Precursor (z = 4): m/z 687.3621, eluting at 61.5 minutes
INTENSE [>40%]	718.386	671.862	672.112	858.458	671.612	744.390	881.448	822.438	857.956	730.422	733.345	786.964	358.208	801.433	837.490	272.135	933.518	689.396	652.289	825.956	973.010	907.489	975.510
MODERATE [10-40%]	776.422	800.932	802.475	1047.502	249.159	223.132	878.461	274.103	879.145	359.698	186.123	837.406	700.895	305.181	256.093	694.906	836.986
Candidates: {"RDPRIFTSC[Carbamidomethyl]LQLLVNSIDANNTAK": 0.90}
Bond coverage: 6 of 23
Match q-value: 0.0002
Organism: Drosophila melanogaster
Neutral mass: 2745.419 Da
Assigned peaks: b12^2 at 744.390, y7 at 733.345, b13^2 iso1 at 801.433, b2 at 272.135, b15^2 at 907.489, b13^2 at 800.932, y10 at 1047.502, y16-H2O^2 at 878.461
Looks chimeric with: LYGKNILMVANEVGRLPPTFLDASK, 4+, precursor 687.38. Ions: y3 at 305.181, b6 at 689.396, b7 at 802.475, b8 at 933.518, y9 at 975.510

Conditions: The sample analysed here came from Drosophila melanogaster. Ovaries lysed in SDS, acetone precipitated, urea denatured, reduced, alkylated, trypsin digested; biotinylated peptides enriched on streptavidin beads and eluted with acetonitrile/TFA; label-free LC-MS/MS on Orbitrap Eclipse. Experimental condition: material: ovary; genotype: transgenic Zucchini-TurboID; treatment: bait: Zucchini-TurboID; extract: streptavidin-enriched biotinylated peptides. Protease for the digest: trypsin. Recorded with HCD fragmentation (instrument: Orbitrap Eclipse).